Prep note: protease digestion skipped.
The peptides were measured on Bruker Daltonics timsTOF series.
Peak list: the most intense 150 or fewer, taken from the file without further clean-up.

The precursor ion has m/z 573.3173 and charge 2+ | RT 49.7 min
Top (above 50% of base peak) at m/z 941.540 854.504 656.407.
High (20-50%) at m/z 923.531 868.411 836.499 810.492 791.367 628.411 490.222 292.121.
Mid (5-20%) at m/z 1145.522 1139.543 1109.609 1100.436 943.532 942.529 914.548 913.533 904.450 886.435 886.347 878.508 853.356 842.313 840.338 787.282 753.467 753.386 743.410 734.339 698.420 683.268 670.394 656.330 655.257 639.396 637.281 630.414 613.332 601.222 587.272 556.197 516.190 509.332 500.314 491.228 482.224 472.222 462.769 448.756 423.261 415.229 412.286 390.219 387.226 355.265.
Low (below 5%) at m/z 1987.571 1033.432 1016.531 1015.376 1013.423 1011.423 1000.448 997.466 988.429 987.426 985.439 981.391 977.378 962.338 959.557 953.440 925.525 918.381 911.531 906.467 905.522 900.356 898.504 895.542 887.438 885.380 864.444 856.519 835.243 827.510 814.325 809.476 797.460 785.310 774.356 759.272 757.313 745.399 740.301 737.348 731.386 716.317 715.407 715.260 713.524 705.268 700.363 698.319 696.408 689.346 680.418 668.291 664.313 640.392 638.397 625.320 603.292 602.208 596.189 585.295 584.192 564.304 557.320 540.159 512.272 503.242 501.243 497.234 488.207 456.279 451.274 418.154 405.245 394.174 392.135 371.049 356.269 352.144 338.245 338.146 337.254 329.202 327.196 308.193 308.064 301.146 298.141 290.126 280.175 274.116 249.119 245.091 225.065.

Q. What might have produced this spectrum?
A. KLLGPFPTSW - 99%

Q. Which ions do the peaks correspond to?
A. 274.116: y2-H2O, 292.121: y2, 337.254: b3-H2O, 338.245: b3-NH3, 355.265: b3, 356.269: b3 13C, 412.286: b4, 415.229: internal LGPF, 462.769: b9-NH3(2+), 472.222: y4-H2O, 490.222: y4, 491.228: y4 13C, 509.332: b5, 564.304: p-H2O(2+), 628.411: a6, 637.281: y5, 638.397: b6-H2O, 639.396: b6-NH3, 640.392: b6-NH3 13C, 656.407: b6, 716.317: y6-H2O, 734.339: y6, 753.467: b7, 791.367: y7, 836.499: b8-H2O, 854.504: b8, 886.435: y8-H2O, 887.438: y8-H2O 13C, 904.450: y8, 913.533: a9, 923.531: b9-H2O, 941.540: b9, 942.529: b9 13C, 943.532: b9 13C2

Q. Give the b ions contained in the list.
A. b3, b4, b5, b6, b7, b8 and b9.

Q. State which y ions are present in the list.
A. y2, y4, y5, y6, y7 and y8.

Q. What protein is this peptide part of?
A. Leucine-rich repeat neuronal protein 4 (LRRN4, Q8WUT4), residues 481 to 490.